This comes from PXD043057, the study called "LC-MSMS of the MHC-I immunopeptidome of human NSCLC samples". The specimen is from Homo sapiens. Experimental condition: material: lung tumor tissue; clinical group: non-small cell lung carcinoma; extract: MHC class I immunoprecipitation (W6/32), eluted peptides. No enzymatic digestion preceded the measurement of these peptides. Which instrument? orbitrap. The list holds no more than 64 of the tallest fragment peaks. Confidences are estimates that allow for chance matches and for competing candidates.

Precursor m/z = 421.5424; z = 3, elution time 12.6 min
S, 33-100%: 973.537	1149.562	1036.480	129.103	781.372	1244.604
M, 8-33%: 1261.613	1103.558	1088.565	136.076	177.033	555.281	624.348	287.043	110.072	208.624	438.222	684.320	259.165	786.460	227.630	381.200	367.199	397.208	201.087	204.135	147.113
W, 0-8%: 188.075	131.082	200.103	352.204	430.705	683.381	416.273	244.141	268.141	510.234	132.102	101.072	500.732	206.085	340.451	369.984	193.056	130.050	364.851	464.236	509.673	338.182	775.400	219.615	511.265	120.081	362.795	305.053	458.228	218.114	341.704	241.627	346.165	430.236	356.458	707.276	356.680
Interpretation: SRHTPETSYGK
Chance of being right: 99%
Other contenders: -
Chemical formula: C53H83N17O19
Monoisotopic mass: 1261.6051 Da
Mass error: +0.2 ppm
Matched intensity: 23%
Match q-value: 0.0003
Species: Homo sapiens
Measured neutral mass: 1261.605 Da
Order not shown by the fragments: S1-R2, T7-S8
Ion assignments: 147.113 y1, 204.135 y2, 367.199 y3, 555.281 y5, 684.320 y6, 781.372 y7, 244.141 b2, 381.200 b3, 241.627 b4++, 129.103 y1-H2O, 464.236 b4-H2O, 346.165 b6-NH3++, 110.072 immonium H, 136.076 immonium Y